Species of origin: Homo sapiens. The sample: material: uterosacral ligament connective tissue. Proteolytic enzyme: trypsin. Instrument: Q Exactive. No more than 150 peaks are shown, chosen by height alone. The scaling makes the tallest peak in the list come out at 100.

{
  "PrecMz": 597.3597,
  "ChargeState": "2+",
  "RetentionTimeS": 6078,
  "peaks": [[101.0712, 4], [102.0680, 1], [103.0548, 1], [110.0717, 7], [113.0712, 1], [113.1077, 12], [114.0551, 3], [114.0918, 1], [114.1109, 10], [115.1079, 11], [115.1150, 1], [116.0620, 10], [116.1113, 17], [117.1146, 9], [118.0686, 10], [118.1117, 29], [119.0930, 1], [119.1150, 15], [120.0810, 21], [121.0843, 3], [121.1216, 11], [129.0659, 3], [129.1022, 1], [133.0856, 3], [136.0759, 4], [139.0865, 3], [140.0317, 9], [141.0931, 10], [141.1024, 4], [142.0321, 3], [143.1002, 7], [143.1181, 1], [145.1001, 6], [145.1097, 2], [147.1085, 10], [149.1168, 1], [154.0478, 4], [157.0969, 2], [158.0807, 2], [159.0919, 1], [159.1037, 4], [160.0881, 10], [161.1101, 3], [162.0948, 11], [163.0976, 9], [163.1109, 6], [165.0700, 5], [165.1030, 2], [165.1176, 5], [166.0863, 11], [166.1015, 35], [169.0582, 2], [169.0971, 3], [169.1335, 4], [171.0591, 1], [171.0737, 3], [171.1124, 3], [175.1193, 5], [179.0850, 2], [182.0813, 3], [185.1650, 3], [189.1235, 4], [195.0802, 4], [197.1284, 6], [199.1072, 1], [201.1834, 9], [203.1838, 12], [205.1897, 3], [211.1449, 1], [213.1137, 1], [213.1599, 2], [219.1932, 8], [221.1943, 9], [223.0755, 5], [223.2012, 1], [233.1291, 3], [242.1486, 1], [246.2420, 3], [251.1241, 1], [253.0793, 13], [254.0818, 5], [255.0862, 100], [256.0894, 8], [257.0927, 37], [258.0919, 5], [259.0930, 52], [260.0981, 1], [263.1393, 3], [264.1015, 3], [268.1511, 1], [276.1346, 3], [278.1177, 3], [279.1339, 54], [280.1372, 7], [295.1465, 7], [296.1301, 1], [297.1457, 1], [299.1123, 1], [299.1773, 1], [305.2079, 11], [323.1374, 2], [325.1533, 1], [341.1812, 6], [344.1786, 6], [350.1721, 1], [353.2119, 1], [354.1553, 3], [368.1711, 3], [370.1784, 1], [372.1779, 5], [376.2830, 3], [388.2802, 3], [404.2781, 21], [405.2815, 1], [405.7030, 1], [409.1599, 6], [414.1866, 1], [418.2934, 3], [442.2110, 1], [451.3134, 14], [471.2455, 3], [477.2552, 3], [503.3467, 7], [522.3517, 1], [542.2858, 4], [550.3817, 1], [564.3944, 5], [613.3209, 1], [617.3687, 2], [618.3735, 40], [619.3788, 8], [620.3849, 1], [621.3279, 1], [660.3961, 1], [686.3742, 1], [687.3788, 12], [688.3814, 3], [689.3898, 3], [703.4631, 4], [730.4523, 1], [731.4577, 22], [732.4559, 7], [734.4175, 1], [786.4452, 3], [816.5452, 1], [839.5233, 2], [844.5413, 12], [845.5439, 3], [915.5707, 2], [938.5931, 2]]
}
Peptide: [iTRAQ8plex]-VVDLLAPY, 0.99
PTMs: an iTRAQ 8-plex tag on the N-terminus
Calculated monoisotopic mass: 1192.7010 Da
Error: +3.2 ppm
Bond coverage: 7 of 7
From protein: ATP synthase F(1) complex subunit beta, mitochondrial (ATP5F1B, P06576)
Residues: 189-196
Organism: Homo sapiens
Peptide ends: one end was not made by the enzyme
Residues whose order the peaks leave open: none
Ions assigned: 182.08 [y1 +Y] | 279.13 [y2 +P] | 350.17 [y3 +A] | 404.28 [b1 +[iTRAQ8plex]-V] | 503.35 [b2 +V] | 618.37 [b3 +D] | 731.46 [b4 +L] | 844.54 [b5 +L] | 915.57 [b6 +A] | 376.28 [a1] | 703.46 [a4] | 816.55 [a5] | 136.08 [immonium Y] | 113.11 [tag reporter] | 114.11 [tag reporter] | 115.11 [tag reporter] | 115.12 [tag reporter] | 116.11 [tag reporter] | 117.11 [tag reporter] | 118.11 [tag reporter] | 119.12 [tag reporter] | 121.12 [tag reporter] | 280.14 [y2 M+1] | 405.28 [b1 M+1] | 619.38 [b3 M+1] | 620.38 [b3 M+2] | 732.46 [b4 M+1] | 845.54 [b5 M+1]